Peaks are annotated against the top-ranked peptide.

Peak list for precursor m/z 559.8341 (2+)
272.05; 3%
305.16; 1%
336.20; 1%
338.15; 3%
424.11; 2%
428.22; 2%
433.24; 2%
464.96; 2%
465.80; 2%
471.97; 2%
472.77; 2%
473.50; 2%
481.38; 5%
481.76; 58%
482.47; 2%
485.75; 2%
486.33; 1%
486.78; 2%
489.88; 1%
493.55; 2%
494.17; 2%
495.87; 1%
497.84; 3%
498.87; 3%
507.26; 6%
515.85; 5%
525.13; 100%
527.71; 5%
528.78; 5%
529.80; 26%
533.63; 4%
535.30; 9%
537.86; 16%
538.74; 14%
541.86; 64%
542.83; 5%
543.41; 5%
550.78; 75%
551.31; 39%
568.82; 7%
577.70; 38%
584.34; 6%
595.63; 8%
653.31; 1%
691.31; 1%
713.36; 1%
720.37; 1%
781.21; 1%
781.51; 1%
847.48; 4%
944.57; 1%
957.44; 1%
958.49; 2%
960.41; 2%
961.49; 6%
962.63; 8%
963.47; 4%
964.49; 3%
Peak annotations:
m/z 272.05: y2
m/z 584.34: y5
m/z 535.30: b2
m/z 847.48: b5
m/z 507.26: a2
m/z 550.78: precursor-H2O++
Possible sequences: {"[TMTpro]-TEGVRPR": 0.80, "another sequence or form": 0.20}

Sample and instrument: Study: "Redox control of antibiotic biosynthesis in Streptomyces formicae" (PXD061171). The sample derives from Streptomyces formicae. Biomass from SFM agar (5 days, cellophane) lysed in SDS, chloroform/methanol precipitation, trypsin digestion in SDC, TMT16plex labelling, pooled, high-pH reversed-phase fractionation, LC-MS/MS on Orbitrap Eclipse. Sample details: material: whole-cell biomass; medium: SFM agar; time: 5 days growth. Digest: trypsin. Peptides were fragmented with CID and the spectra were recorded on Orbitrap Eclipse. Fragment tolerance: 0.5 m/z.